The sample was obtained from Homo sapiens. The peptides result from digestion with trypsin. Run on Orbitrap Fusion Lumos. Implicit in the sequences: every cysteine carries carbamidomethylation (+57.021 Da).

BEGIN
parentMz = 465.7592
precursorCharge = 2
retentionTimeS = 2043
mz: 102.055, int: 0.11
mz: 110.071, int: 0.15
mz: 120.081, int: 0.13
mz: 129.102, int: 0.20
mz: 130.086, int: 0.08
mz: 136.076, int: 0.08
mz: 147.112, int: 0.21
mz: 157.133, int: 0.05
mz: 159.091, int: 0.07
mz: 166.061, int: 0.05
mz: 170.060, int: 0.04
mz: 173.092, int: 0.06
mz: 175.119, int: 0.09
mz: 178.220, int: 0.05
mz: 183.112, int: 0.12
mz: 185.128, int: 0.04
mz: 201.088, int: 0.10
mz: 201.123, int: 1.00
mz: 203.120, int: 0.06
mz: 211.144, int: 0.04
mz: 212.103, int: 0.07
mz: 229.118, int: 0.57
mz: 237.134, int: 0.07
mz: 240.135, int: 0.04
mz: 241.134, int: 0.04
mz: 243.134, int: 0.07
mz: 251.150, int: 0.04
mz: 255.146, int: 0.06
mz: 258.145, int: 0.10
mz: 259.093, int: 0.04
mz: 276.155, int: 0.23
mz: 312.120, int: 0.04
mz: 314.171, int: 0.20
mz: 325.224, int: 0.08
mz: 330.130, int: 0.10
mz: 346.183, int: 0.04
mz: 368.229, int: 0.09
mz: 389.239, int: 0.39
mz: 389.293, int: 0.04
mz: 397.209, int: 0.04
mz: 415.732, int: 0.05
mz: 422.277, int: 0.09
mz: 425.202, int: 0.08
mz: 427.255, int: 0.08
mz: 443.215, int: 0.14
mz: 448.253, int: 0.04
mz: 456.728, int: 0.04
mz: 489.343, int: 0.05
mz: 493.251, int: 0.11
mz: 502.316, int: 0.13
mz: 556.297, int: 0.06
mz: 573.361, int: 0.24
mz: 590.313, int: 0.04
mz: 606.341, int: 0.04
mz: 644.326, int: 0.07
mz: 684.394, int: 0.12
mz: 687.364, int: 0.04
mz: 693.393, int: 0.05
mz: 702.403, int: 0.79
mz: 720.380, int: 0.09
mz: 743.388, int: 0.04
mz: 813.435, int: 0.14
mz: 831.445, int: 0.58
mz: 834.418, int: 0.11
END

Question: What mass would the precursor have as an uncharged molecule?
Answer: It is 929.504 Da, since (m/z − 1.00728) × 2 gives that value.

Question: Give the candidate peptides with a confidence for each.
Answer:
#1 VEEAILEK, probability 99%

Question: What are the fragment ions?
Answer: a(2) 201.123; y(6) 702.403; y(7) 831.445; b(2) 229.118; y(3) 389.239; y(5) 573.361; y(2) 276.155; y(1) 147.112; y(1)-H2O 129.102; internal-EAI 314.171; internal-EEAI 443.215; y(7)-H2O 813.435; y(6)-H2O 684.394; imm(E) 102.055; y(2)-H2O 258.145; internal-EA 201.088; internal-EEA 330.130; internal-EAIL 427.255; y(1)-NH3 130.086; internal-LE 243.134; internal-EA-CO 173.092; internal-AI-CO 157.133; internal-EEA-H2O 312.120; internal-AI 185.128; internal-EE 259.093

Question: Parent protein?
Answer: Coiled-coil domain-containing protein 127 (CCDC127, Q96BQ5), residues 253 to 260.